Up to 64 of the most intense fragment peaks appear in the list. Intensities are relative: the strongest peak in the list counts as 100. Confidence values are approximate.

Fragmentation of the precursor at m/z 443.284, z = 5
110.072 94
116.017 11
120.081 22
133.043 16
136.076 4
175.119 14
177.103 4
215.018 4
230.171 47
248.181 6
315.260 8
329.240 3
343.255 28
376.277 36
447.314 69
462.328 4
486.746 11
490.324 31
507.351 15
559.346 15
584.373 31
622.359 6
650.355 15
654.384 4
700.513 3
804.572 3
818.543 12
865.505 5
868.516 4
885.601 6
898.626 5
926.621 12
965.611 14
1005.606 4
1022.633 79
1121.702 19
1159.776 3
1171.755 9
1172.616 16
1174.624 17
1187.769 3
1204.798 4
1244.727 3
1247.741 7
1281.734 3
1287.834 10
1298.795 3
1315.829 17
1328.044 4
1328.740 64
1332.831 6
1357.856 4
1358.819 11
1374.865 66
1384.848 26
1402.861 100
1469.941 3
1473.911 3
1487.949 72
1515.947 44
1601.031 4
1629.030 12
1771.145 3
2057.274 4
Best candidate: (+229.16)-K(+229.16)LSRPFQSIIHAK(+229.16) (80%); or (+229.16)-LK(+229.16)SRPFQSIIHAK(+229.16) (15%)
These differ by one swap of neighbours.
Neutral mass: 2211.384 Da
Fragment ions (top candidate): 110.072 [Imm-H], 120.081 [Imm-F], 230.171 [intact tag], 376.277 [y1], 447.314 [y2], 584.373 [y3], 700.513 [b2], 926.621 [b4-NH3], 1159.776 [a6], 1187.769 [b6], 1287.834 [a7], 1298.795 [b7-NH3], 1315.829 [b7], 1374.865 [a8], 1384.848 [b8-H2O], 1402.861 [b8], 1487.949 [a9], 1515.947 [b9], 1601.031 [a10], 1629.030 [b10]

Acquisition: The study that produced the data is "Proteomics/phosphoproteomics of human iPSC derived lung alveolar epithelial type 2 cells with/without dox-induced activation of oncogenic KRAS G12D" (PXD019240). Sample from Homo sapiens. Sample details: strain: iPSC line with NKX2-1 GFP and SFTPC tdTomato reporters; material: iPSC-derived alveolar epithelial type 2 cells; genotype: doxycycline-inducible KRAS G12D in AAVS1; extract: whole proteome; tmt mix: doxycycline vs vehicle. The proteins had been digested by trypsin. Measured on Q Exactive HF-X. The software merged each recognised isotope cluster into one peak at charge 1.